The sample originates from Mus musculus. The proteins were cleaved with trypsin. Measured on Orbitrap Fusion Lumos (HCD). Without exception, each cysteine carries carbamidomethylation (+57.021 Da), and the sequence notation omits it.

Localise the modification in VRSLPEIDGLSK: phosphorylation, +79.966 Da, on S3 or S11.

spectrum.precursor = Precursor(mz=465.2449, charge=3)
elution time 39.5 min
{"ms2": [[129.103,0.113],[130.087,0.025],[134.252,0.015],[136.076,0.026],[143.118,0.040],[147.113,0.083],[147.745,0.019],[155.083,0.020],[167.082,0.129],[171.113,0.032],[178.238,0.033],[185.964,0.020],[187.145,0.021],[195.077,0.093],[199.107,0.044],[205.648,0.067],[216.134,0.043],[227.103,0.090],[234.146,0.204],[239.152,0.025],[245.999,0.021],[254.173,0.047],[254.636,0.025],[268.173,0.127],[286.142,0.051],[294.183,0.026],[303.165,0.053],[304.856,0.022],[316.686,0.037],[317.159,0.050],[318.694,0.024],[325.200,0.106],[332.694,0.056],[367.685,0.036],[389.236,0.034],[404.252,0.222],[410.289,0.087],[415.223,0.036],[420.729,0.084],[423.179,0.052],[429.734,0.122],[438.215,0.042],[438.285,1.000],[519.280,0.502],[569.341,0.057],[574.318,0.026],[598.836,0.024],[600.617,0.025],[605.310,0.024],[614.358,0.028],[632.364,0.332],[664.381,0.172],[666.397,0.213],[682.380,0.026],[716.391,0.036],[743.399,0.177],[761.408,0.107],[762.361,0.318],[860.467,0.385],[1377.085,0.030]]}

S3 carries the modification: VRS[Phospho]LPEIDGLSK. For y5 at 519.280, y6 at 632.364 and b6 at 762.361, S3 gives a match and placement on S11 gives none.

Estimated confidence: secure, 99%
Ions assigned: 438.285 is b4-H3PO4; 519.280 is y5; 632.364 is y6; 762.361 is b6; 404.252 is y4; 234.146 is y2; 743.399 is y7-H2O; 664.381 is b6-H3PO4; 268.173 is b5-H3PO4(2+); 429.734 is y8(2+); 129.103 is y1-H2O; 761.408 is y7; 325.200 is b3-H3PO4; 227.103 is internal PE; 420.729 is y8-H2O(2+); 147.113 is y1; 332.694 is b6-H3PO4(2+); 423.179 is b3; 286.142 is internal IDG; 317.159 is b5(2+); 199.107 is internal PE-CO; 216.134 is y2-H2O; 143.118 is internal GL-CO; 316.686 is y6(2+); 389.236 is b7-H3PO4(2+); 171.113 is internal GL; 614.358 is y6-H2O; 130.087 is y1-NH3; 239.152 is b2-NH3; 598.836 is y11-H3PO4(2+)